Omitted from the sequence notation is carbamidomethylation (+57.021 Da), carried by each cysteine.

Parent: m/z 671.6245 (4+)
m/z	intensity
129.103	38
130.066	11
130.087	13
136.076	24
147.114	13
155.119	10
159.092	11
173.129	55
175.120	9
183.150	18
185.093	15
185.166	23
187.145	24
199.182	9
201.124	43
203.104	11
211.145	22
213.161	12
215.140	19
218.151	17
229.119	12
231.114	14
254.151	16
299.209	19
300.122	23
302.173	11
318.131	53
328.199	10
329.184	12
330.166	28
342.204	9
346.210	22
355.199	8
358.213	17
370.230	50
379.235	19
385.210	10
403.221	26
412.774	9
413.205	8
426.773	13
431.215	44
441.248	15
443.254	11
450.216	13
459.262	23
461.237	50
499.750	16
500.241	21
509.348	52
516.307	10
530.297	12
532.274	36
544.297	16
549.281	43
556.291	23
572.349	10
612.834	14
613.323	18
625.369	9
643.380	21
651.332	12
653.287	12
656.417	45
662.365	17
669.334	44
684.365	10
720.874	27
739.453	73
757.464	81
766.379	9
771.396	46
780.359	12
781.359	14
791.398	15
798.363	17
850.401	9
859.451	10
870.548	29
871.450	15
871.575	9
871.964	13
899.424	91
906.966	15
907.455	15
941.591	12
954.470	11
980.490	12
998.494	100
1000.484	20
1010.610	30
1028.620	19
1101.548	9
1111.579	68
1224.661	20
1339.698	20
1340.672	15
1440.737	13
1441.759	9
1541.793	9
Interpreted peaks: y1 +K 147.114, y2 +A 218.151, y3 +Q 346.210, y4 +N[Deamidated] 461.237, y5 +A 532.274, y6 +H 669.334, y8 +TE 899.424, y8²⁺ 450.216, y9 +V 998.494, y9²⁺ 499.750, y10 +I 1111.579, y10²⁺ 556.291, y11 +I 1224.661, y11²⁺ 612.834, y12 +D 1339.698, y13 +T 1440.737, y13²⁺ 720.874, y14 +T 1541.793, y14²⁺ 771.396, y16²⁺ +SI 871.450, y17²⁺ +A 906.966, b3 +KVA 299.209, b5 +PL 509.348, b6 +F 656.417, b7 +T 757.464, b7²⁺ 379.235, b8 +L 870.548, b9 +A 941.591, b10 +S 1028.620, y1-H2O 129.103, y1-NH3 130.087, y2-NH3 201.124, y3-H2O 328.199, y3-NH3 329.184, y7-H2O 780.359, y7-NH3 781.359, y9-H2O 980.490, b2-NH3 211.145, b7-H2O 739.453, b7-H2O²⁺ 370.230, b8-H2O²⁺ 426.773, b10-H2O 1010.610, internal-TT-H2O 185.093, internal-IV-CO 185.166, internal-TL-CO 187.145, internal-TT 203.104, internal-IV 213.161, internal-TL 215.140, internal-DI 229.119, internal-TTD-H2O 300.122, internal-SIT 302.173, internal-TTD 318.131, internal-TDI 330.166, internal-DII 342.204, internal-PLF 358.213, internal-SITT 403.221, internal-ITTD 431.215, internal-TDII 443.254, internal-PLFT 459.262, internal-PLFTL 572.349, internal-PLFTLA 643.380
Likeliest peptide: KVAPLFTLASITTDIIVTEHAN[Deamidated]QAK at M+1
Probability correct: 90%
Close rivals: none in contention
Modified residues: deamidation on N22
Formula: C121H200N30O38
Calculated monoisotopic mass: 2681.4640 Da
Backbone bonds with an ion: 20 of 24
Source protein: Ceramide kinase (CERK, Q8TCT0)
Position in protein: 153-177
Measured neutral mass: 2682.469 Da (M+1 peak)
Residues the ladder does not order: K1-A3, P4-L5, T18-E19

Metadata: Sample organism: Homo sapiens. Proteins were proteolysed with trypsin. Instrument used: Q Exactive. Fragmentation used: HCD.